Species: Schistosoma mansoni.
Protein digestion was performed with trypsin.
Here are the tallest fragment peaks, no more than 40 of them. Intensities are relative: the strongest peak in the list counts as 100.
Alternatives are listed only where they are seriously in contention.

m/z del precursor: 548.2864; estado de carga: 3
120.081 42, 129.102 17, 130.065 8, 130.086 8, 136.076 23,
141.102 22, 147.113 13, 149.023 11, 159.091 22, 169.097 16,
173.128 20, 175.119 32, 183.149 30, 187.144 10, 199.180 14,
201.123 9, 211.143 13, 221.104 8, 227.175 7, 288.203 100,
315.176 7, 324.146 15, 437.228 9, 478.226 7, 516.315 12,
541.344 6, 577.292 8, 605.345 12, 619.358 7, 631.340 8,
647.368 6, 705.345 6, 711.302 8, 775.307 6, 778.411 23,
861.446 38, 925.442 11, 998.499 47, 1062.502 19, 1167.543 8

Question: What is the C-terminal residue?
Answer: R (arginine).

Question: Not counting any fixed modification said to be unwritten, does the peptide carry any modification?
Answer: Yes, namely oxidation on M7.

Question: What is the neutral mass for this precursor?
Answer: Applying (m/z − 1.00728) × 3 yields 1641.837 Da.

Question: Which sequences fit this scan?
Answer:
1. APILWHM[Oxidation]FDLDLR 99%

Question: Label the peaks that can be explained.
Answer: 120.081 is immonium F | 141.102 is a2 | 159.091 is immonium W | 169.097 is b2 | 175.119 is y1 | 183.149 is internal PI-CO | 199.180 is internal IL-CO | 211.143 is internal PI | 227.175 is internal IL | 288.203 is y2 | 324.146 is internal WH | 437.228 is internal LWH | 516.315 is y4 | 631.340 is y5 | 647.368 is internal PILWH | 778.411 is y6 | 861.446 is y7-CH4SO | 925.442 is y7 | 998.499 is y8-CH4SO | 1062.502 is y8

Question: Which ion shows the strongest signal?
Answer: Ion: y2. m/z: 288.203. Corresponds to the last 2 residues (LR), charge 1+.

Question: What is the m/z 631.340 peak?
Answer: Assignment for m/z 631.340: y5, i.e. the last 5 residues (DLDLR), charge 1+.

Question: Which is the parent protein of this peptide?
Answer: Dolichyl-diphosphooligosaccharide--protein glycosyltransferase subunit 2 (G4LWX4), residues 541 to 553.

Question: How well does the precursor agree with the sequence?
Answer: Calculated m/z: 548.2852; error: +2.2 ppm.